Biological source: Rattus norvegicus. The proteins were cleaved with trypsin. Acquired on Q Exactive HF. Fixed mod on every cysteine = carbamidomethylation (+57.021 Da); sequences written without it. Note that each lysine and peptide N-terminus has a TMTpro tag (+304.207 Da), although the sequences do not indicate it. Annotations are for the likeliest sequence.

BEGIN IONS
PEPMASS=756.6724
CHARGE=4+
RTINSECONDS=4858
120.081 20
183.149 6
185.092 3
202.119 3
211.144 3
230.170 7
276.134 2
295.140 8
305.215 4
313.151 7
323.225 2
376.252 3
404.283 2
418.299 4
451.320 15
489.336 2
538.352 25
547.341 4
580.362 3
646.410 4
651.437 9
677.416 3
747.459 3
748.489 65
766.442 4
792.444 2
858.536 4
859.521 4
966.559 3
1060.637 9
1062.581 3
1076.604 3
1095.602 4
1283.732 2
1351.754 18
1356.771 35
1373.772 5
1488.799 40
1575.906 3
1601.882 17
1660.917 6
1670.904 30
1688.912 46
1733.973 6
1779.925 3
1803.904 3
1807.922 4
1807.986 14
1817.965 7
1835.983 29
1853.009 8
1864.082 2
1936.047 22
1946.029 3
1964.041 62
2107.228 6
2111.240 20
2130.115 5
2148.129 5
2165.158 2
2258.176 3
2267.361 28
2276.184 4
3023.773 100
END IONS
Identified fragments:
| m/z | ion |
|---|---|
| 451.320 | y1 |
| 538.352 | y2 |
| 651.437 | y3 |
| 748.489 | y4 |
| 1060.637 | y7 |
| 376.252 | b1 |
| 489.336 | b2 |
| 792.444 | b5 |
| 1076.604 | b8 |
| 1373.772 | b11 |
| 1488.799 | b12 |
| 1601.882 | b13 |
| 1688.912 | b14 |
| 1835.983 | b15 |
| 1964.041 | b16 |
| 2148.129 | b18 |
| 2276.184 | b19 |
| 858.536 | y5-H2O |
| 859.521 | y5-NH3 |
| 1670.904 | b14-H2O |
| 1817.965 | b15-H2O |
| 1946.029 | b16-H2O |
| 2130.115 | b18-H2O |
| 2258.176 | b19-H2O |
| 1660.917 | a14 |
| 1807.986 | a15 |
| 1936.047 | a16 |
| 183.149 | internal PL-CO |
| 185.092 | internal PS |
| 211.144 | internal PL |
| 276.134 | internal FQ |
| 295.140 | internal QPS-H2O |
| 313.151 | internal QPS |
| 120.081 | immonium F |
| 305.215 | cleaved tag |
What it could be: {"AISSEGARPTVDLSFQPSQPLSK": "99%"}
Elemental formula: C121[13C]14H221N31[15N]4O42
Cleavages seen: 15 of 22
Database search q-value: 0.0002
Protein match: Tuberin (Tsc2, P49816)
Position in protein: 1364-1386
Organism: Rattus norvegicus
Measured neutral mass: 3022.660 Da
Stretches of unproven order: S3-E5, G6-R8, P9-V11, P17-S18